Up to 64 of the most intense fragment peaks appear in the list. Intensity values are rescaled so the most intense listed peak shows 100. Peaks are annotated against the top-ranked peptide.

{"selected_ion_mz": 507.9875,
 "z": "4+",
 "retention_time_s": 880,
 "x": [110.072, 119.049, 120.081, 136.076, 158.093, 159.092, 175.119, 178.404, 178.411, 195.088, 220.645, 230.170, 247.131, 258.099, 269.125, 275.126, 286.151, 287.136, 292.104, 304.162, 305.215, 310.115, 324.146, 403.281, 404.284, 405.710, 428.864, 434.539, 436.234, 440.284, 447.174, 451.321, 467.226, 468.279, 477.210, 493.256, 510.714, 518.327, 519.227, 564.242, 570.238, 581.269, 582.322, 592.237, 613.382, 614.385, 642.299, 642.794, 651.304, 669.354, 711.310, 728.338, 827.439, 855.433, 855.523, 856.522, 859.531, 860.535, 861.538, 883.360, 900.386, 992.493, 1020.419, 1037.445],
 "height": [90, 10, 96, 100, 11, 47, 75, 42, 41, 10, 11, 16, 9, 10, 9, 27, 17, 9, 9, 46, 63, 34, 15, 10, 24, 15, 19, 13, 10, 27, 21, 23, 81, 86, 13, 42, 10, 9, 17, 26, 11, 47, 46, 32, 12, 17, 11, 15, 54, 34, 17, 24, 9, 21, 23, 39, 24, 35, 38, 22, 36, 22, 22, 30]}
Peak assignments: [(175.12, "y1"), (304.16, "y2"), (467.23, "y3"), (581.27, "y4"), (728.34, "y5"), (900.39, "y7"), (1037.45, "y8"), (519.23, "y8++"), (468.28, "b1"), (582.32, "b2"), (669.35, "b3"), (855.43, "b4"), (992.49, "b5"), (651.30, "b8++"), (434.54, "b8+++"), (158.09, "y1-NH3"), (286.15, "y2-H2O"), (287.14, "y2-NH3"), (564.24, "y4-NH3"), (711.31, "y5-NH3"), (883.36, "y7-NH3"), (1020.42, "y8-NH3"), (510.71, "y8-NH3++"), (642.30, "b8-H2O++"), (642.79, "b8-NH3++"), (440.28, "a1"), (827.44, "a4"), (195.09, "internal-HG"), (247.13, "internal-HH-CO"), (275.13, "internal-HH"), (310.12, "internal-HGD"), (324.15, "internal-WH"), (447.17, "internal-HHGD"), (110.07, "immonium H"), (120.08, "immonium F"), (136.08, "immonium Y"), (159.09, "immonium W"), (305.22, "cleaved tag")]
Putative peptide: (tmtpro)-YNSWHHGDFNYER
Posterior probability: 0.99
Mods: a TMTpro tag on the N-terminus
Formula: C86[13C]7H122N24[15N]2O26
Monoisotopic mass: 2027.9199 Da
Mass error: +0.5 ppm
Backbone bonds with an ion: 11 of 12
Species: Homo sapiens

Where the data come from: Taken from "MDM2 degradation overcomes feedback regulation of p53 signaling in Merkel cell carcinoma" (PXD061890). Source species: Homo sapiens. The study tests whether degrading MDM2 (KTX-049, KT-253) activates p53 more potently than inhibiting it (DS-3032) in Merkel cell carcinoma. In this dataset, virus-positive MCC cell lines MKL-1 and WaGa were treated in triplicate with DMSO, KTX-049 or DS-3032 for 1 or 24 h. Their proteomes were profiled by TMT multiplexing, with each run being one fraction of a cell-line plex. Peptides were generated by digestion with trypsin. The spectra come from Orbitrap Fusion Lumos, and fragmentation was by HCD.